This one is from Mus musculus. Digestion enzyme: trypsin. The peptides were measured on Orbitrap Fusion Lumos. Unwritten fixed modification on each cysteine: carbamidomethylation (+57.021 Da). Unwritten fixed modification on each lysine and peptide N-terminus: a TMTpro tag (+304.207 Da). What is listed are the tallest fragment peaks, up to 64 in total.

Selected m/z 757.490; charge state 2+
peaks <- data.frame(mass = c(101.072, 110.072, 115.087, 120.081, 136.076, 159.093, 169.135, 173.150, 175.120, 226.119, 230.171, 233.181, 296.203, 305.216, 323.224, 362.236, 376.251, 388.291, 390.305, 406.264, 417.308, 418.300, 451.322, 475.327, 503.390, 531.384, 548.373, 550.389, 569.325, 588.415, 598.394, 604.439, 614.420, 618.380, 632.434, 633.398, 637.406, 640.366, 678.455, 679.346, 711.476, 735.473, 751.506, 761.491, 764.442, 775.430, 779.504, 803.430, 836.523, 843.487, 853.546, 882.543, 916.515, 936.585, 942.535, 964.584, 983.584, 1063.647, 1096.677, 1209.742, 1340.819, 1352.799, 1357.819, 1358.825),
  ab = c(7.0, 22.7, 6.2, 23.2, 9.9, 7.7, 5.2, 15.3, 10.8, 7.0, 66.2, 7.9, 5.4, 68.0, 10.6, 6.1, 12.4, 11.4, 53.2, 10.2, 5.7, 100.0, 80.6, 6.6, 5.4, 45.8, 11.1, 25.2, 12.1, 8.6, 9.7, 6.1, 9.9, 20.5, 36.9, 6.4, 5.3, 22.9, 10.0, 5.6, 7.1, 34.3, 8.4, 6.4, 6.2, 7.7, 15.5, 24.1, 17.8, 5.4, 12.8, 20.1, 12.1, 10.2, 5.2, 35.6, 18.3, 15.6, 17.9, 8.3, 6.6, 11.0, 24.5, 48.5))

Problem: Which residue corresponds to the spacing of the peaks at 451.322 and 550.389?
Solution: Spacing 99.067 -> valine (V), residue mass 99.068.

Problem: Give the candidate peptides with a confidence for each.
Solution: ILTFGQVK - 99%

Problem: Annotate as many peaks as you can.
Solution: 451.322 -> y1, 550.389 -> y2, 678.455 -> y3, 735.473 -> y4, 882.543 -> y5, 983.584 -> y6, 1096.677 -> y7, 418.300 -> b1, 531.384 -> b2, 632.434 -> b3, 779.504 -> b4, 836.523 -> b5, 964.584 -> b6, 1063.647 -> b7, 614.420 -> b3-H2O, 761.491 -> b4-H2O, 390.305 -> a1, 503.390 -> a2, 604.439 -> a3, 751.506 -> a4, 936.585 -> a6, 101.072 -> Q immonium, 120.081 -> F immonium, 305.216 -> tag ion

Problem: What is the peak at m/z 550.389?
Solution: m/z 550.389 = y2; the last 2 residues (VK), charge 1+.

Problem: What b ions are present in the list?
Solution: b1, b2, b3, b4, b5, b6 and b7.

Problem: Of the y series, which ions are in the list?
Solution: y1, y2, y3, y4, y5, y6 and y7.

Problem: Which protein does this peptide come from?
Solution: Phosphatidylserine decarboxylase proenzyme, mitochondrial (Pisd, Q8BSF4), residues 191 to 198 (other genes whose proteins hold it: 1).